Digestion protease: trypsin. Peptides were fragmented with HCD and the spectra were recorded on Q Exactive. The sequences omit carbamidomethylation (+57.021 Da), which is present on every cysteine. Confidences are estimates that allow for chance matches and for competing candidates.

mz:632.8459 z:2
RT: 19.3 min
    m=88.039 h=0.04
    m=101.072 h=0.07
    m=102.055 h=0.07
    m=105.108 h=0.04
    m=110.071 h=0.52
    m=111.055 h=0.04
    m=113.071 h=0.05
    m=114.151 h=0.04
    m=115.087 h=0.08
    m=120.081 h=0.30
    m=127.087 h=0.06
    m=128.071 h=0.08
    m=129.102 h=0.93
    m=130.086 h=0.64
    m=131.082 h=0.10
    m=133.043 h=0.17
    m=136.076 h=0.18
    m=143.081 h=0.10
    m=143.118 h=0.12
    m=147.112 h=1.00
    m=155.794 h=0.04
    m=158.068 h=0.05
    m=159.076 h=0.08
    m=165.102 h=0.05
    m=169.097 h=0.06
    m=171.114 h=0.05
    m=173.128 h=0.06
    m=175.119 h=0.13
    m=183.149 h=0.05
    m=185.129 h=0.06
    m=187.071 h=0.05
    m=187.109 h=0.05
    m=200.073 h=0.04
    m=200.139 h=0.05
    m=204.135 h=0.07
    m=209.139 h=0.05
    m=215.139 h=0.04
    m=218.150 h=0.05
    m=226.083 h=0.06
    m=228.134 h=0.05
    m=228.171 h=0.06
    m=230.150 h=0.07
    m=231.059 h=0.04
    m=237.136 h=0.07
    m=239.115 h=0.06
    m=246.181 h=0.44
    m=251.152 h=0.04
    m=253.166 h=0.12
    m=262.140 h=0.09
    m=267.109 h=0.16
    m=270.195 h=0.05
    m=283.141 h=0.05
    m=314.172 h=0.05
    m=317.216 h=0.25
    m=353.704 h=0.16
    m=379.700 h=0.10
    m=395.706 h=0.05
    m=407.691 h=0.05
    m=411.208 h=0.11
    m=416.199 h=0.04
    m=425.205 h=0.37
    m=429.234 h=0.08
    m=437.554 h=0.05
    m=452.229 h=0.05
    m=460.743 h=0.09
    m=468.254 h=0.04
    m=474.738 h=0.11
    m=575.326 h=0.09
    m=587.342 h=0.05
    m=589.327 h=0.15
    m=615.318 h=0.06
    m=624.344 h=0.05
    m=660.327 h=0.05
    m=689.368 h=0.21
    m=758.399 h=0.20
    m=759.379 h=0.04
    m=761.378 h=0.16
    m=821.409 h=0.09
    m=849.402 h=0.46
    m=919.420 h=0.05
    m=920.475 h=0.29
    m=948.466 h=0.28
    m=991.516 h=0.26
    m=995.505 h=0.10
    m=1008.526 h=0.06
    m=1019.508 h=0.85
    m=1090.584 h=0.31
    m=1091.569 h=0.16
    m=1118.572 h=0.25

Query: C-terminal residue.
Lysine, K.

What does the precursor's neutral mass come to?
(m/z − 1.00728) × 2 = 1263.677 Da.

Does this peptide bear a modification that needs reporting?
Modifications to report: none.

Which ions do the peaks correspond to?
y1 = 147.112, y1-18 = 129.102, b9 = 1019.508, y1-17 = 130.086, b7 = 849.402, y2 = 246.181, b7^2 = 425.205, a10 = 1090.584, immonium F = 120.081, y8-18 = 920.475, b8 = 948.466, a9 = 991.516, b10 = 1118.572, y3 = 317.216, b6 = 689.368, immonium C(cam) = 133.043, int VA-28 = 143.118, b2-17 = 253.166, b8^2 = 474.738, y9 = 995.505, int GT-28 = 131.082, a7 = 821.409, b5 = 575.326, y8-18^2 = 460.743, int GT = 159.076, y2-18 = 228.171, b2 = 270.195, int VA = 171.114, b7-18^2 = 416.199

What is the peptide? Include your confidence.
1) LRGTFNCVAVK	very strong

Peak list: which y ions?
y1, y2, y3 and y9.

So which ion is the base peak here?
m/z: 147.112 | Ion: y1 | Description: the last residue (K), charge 1+

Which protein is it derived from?
Chaperonin GroEL (groL, E6MF26, Pseudoramibacter alactolyticus), residues 265 to 275.